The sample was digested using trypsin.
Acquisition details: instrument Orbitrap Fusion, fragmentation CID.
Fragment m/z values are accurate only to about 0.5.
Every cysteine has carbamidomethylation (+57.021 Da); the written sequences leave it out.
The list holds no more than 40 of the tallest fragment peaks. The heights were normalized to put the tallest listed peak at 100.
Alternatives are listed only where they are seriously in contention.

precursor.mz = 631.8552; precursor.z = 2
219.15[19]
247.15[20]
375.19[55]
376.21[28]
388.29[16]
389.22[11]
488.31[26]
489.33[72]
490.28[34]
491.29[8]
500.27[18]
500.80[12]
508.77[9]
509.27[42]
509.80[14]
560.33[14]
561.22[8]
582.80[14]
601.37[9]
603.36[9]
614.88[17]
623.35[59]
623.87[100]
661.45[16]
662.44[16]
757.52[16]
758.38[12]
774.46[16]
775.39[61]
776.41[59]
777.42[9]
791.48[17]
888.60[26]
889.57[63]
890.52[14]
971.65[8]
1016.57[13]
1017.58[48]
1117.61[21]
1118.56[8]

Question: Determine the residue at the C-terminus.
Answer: K = lysine.

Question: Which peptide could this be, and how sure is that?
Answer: VFQINTATLQK
Chance of being right: 99%

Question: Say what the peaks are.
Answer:
a2 219.15
b2 247.15
b3 375.19
y3 388.29
b4 488.31
y4 489.33
y9^2+ 509.27
y5 560.33
p-H2O^2+ 623.35
y6 661.45
y7-H2O or b7-NH3 757.52
b7 774.46
y7 775.39
y8 888.60
b9-NH3 971.65
y9 1016.57

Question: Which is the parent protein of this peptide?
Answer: Beta-adaptin appendage C-terminal subdomain domain-containing protein (AB1Y20_007749, A0AB34IUV0), residues 211 to 221.